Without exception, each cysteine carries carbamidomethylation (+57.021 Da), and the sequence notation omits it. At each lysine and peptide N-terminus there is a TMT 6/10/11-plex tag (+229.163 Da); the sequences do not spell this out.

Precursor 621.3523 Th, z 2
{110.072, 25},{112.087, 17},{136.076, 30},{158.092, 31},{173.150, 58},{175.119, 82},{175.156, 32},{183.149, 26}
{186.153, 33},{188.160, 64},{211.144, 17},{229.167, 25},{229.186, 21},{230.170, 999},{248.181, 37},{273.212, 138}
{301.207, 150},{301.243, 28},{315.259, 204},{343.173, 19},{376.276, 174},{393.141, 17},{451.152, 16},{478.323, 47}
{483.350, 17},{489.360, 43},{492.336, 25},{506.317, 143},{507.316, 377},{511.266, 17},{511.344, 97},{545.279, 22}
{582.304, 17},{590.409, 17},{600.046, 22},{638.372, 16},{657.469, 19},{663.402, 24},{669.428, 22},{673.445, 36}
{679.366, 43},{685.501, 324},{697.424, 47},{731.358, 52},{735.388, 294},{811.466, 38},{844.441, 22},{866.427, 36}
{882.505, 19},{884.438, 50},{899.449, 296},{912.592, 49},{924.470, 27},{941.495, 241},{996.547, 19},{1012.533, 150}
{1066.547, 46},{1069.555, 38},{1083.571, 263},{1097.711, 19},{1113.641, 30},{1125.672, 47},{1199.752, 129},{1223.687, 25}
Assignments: {"230.170": "tag ion", "941.495": "y8", "301.207": "b1", "273.212": "a1", "511.344": "b3", "175.119": "y1", "731.358": "y6", "697.424": "b4", "811.466": "b5", "158.092": "y1-NH3", "924.470": "y8-NH3", "669.428": "a4", "545.279": "y5", "844.441": "y7", "343.173": "y3-NH3", "996.547": "b7", "882.505": "b6", "112.087": "imm. R-NH3", "483.350": "a3"}
Top hit: APLWNANAR, 0.99
Modifications: only the fixed ones; Precursor error: +1.7 ppm; Matched intensity: 37%; Bond coverage: 8 of 8; Precursor neutral mass: 1240.690 Da

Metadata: Organism of origin: Staphylococcus aureus. Digestion enzyme: trypsin. The instrument was Q Exactive.